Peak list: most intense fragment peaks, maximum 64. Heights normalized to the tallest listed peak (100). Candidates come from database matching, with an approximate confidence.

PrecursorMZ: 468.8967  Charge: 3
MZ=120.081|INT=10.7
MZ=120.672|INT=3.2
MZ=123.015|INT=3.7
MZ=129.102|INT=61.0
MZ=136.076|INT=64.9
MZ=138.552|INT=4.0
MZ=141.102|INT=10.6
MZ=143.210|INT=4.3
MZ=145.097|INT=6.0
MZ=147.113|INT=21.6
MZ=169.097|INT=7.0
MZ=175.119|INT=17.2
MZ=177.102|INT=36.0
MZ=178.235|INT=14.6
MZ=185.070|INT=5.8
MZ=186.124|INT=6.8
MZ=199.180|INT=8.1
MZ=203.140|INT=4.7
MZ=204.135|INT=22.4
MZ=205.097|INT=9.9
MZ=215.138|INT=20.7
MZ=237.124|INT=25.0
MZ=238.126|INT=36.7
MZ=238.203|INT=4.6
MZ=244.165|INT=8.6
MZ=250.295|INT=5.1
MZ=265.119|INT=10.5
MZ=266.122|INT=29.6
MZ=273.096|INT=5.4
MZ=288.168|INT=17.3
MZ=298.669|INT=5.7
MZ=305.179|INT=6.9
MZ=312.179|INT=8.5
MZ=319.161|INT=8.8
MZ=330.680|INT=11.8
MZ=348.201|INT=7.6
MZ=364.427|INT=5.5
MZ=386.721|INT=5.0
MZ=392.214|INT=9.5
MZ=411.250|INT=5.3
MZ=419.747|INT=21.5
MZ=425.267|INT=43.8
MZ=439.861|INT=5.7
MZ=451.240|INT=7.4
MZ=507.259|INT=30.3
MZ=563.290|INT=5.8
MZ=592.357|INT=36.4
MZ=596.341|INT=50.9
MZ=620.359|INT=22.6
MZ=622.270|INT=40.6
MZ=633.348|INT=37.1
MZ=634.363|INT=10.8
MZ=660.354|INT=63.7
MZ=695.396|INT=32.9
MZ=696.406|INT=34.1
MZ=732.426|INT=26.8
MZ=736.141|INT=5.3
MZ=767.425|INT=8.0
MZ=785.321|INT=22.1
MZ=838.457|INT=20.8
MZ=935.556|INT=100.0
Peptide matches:
#1 ALHQGLYDDSTGK	99%
Mods: none
Calculated monoisotopic mass: 1403.6681 Da
Intensity explained: 29%
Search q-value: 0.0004
Observed mass: 1403.668 Da
Residues whose order the peaks leave open: A1-G5
Assignments:
MZ=120.081|INT=10.7 unknown
MZ=120.672|INT=3.2 unknown
MZ=123.015|INT=3.7 unknown
MZ=129.102|INT=61.0 y_1-18
MZ=136.076|INT=64.9 imm Y
MZ=138.552|INT=4.0 unknown
MZ=141.102|INT=10.6 unknown
MZ=143.210|INT=4.3 unknown
MZ=145.097|INT=6.0 unknown
MZ=147.113|INT=21.6 y_1
MZ=169.097|INT=7.0 unknown
MZ=175.119|INT=17.2 unknown
MZ=177.102|INT=36.0 unknown
MZ=178.235|INT=14.6 unknown
MZ=185.070|INT=5.8 unknown
MZ=186.124|INT=6.8 y_2-18
MZ=199.180|INT=8.1 unknown
MZ=203.140|INT=4.7 unknown
MZ=204.135|INT=22.4 y_2
MZ=205.097|INT=9.9 unknown
MZ=215.138|INT=20.7 unknown
MZ=237.124|INT=25.0 unknown
MZ=238.126|INT=36.7 unknown
MZ=238.203|INT=4.6 unknown
MZ=244.165|INT=8.6 unknown
MZ=250.295|INT=5.1 unknown
MZ=265.119|INT=10.5 unknown
MZ=266.122|INT=29.6 unknown
MZ=273.096|INT=5.4 unknown
MZ=288.168|INT=17.3 unknown
MZ=298.669|INT=5.7 unknown
MZ=305.179|INT=6.9 y_3
MZ=312.179|INT=8.5 unknown
MZ=319.161|INT=8.8 unknown
MZ=330.680|INT=11.8 unknown
MZ=348.201|INT=7.6 unknown
MZ=364.427|INT=5.5 unknown
MZ=386.721|INT=5.0 unknown
MZ=392.214|INT=9.5 y_4
MZ=411.250|INT=5.3 unknown
MZ=419.747|INT=21.5 unknown
MZ=425.267|INT=43.8 unknown
MZ=439.861|INT=5.7 unknown
MZ=451.240|INT=7.4 unknown
MZ=507.259|INT=30.3 b_5
MZ=563.290|INT=5.8 unknown
MZ=592.357|INT=36.4 a_6
MZ=596.341|INT=50.9 unknown
MZ=620.359|INT=22.6 b_6
MZ=622.270|INT=40.6 y_6
MZ=633.348|INT=37.1 unknown
MZ=634.363|INT=10.8 unknown
MZ=660.354|INT=63.7 unknown
MZ=695.396|INT=32.9 unknown
MZ=696.406|INT=34.1 unknown
MZ=732.426|INT=26.8 unknown
MZ=736.141|INT=5.3 unknown
MZ=767.425|INT=8.0 unknown
MZ=785.321|INT=22.1 y_7
MZ=838.457|INT=20.8 unknown
MZ=935.556|INT=100.0 unknown

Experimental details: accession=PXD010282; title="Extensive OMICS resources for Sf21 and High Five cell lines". Organisms in this study: Spodoptera frugiperda and Trichoplusia ni. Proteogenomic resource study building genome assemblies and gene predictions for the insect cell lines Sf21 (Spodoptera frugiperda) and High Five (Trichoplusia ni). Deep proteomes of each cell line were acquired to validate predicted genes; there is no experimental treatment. Sample conditions: strain: High Five; material: cells; extract: tryptic peptides, high pH reversed-phase prefractionated; method: MaxQuant Andromeda peak list, HCD FTMS. Proteins were digested with trypsin. Fragment peaks have been charge-reduced to 1+ wherever their charge could be determined.